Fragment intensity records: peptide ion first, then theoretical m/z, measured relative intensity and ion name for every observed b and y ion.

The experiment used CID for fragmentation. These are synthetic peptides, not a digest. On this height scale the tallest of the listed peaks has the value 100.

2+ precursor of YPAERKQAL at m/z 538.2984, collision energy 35
203.139 1 y2
230.150 1 y4^2+
261.123 6 b2
308.200 1 y5^2+
309.156 1 b5^2+
331.198 1 y3
332.160 2 b3
373.203 2 b6^2+
408.240 9 y7^2+
437.233 21 b7^2+
456.767 100 y8^2+
459.293 7 y4
461.203 5 b4
472.751 30 b8^2+
615.394 12 y5
617.304 3 b5
744.436 8 y6
745.399 12 b6
815.473 24 y7
873.458 2 b7
912.526 4 y8
944.495 1 b8

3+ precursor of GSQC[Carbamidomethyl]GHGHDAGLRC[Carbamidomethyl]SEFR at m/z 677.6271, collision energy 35
226.119 2 y3^2+
273.119 1 b3
314.119 1 b6^2+
322.187 28 y2
411.159 2 b8^2+
433.150 3 b4
451.230 1 y3
468.672 1 b9^2+
484.243 2 y7^2+
490.171 1 b5
504.191 2 b10^2+
512.753 6 y8^2+
532.702 3 b11^2+
538.262 4 y4
548.272 100 y9^2+
589.244 6 b12^2+
605.785 17 y10^2+
627.230 12 b6
667.294 4 b13^2+
684.252 2 b7
702.826 25 y12^2+
747.310 2 b14^2+
771.355 11 y13^2+
821.311 3 b8
854.394 2 y6
855.347 36 b16^2+
879.881 14 y15^2+
928.881 5 b17^2+
936.338 30 b9
967.478 2 y7
1007.375 2 b10
1024.499 2 y8
1064.396 2 b11
1095.536 2 y9
1177.480 1 b12
1210.563 1 y10
1347.622 1 y11

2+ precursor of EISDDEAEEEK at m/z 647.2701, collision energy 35
243.134 10 b2
276.155 14 y2
330.166 2 b3
405.198 38 y3
425.177 1 y7^2+
445.193 2 b4
482.691 2 y8^2+
526.207 100 y9^2+
534.241 49 y4
560.220 4 b5
582.749 5 y10^2+
605.278 80 y5
689.262 3 b6
734.320 36 y6
760.300 2 b7
849.347 48 y7
889.342 5 b8
964.374 28 y8
1018.385 4 b9
1051.406 92 y9
1147.427 5 b10
1164.490 4 y10

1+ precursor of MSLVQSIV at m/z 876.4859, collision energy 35
318.202 1 y3
332.164 1 b3
431.232 3 b4
446.261 7 y4
545.329 4 y5
559.291 11 b5
646.323 21 b6
658.413 1 y6
745.445 1 y7
759.407 100 b7

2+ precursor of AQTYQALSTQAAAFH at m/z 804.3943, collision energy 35
301.151 4 b3
303.145 7 y2
374.182 31 y3
445.219 17 y4
464.214 6 b4
473.243 1 y9^2+
516.257 22 y5
572.791 3 y11^2+
592.273 9 b5
644.315 18 y6
654.323 3 y12^2+
663.310 18 b6
704.846 12 y13^2+
745.363 38 y7
768.876 4 y14^2+
776.394 47 b7
832.395 100 y8
863.426 10 b8
945.479 54 y9
964.473 8 b9
1016.516 47 y10
1092.532 12 b10
1144.575 27 y11
1163.569 15 b11
1234.606 34 b12
1305.643 10 b13
1307.638 12 y12
1408.686 15 y13
1452.712 6 b14

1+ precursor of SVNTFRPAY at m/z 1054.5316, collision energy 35
301.151 1 b3
350.171 6 y3
402.198 6 b4
506.272 4 y4
549.267 4 b5
653.341 13 y5
705.368 100 b6
754.388 9 y6
802.421 2 b7
868.431 4 y7
873.458 21 b8
967.500 2 y8

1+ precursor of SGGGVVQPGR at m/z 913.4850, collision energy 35
259.104 3 b4
329.193 100 y3
358.172 80 b5
457.241 83 b6
457.252 83 y4
556.320 34 y5
585.299 74 b7
655.389 17 y6
682.352 9 b8
712.410 29 y7
739.373 15 b9
769.432 90 y8
826.453 17 y9

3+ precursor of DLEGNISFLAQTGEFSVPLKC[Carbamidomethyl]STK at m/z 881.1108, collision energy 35
312.163 1 y5^2+
335.193 1 y3
358.161 2 b3
415.182 1 b4
417.231 2 y7^2+
495.223 2 y4
510.281 1 y9^2+
529.225 2 b5
623.318 1 y5
642.309 12 b6
648.337 1 y11^2+
676.848 1 y12^2+
727.371 3 y13^2+
729.341 2 b7
736.402 1 y6
791.401 9 y14^2+
826.919 18 y15^2+
833.455 4 y7
932.523 1 y8
956.995 22 y17^2+
989.494 3 b9
1000.512 100 y18^2+
1019.555 2 y9
1060.531 3 b10
1114.075 3 y20^2+
1142.586 35 y21^2+
1166.624 1 y10
1188.589 1 b11
1207.107 21 y22^2+
1248.110 1 b23^2+
1263.649 1 y23^2+
1289.637 1 b12
1295.666 1 y11
1346.659 1 b13
1352.688 1 y12
1453.736 1 y13
1475.701 1 b14
1581.794 1 y14
1622.770 1 b15
1652.831 1 y15
1709.802 1 b16
1808.870 1 b17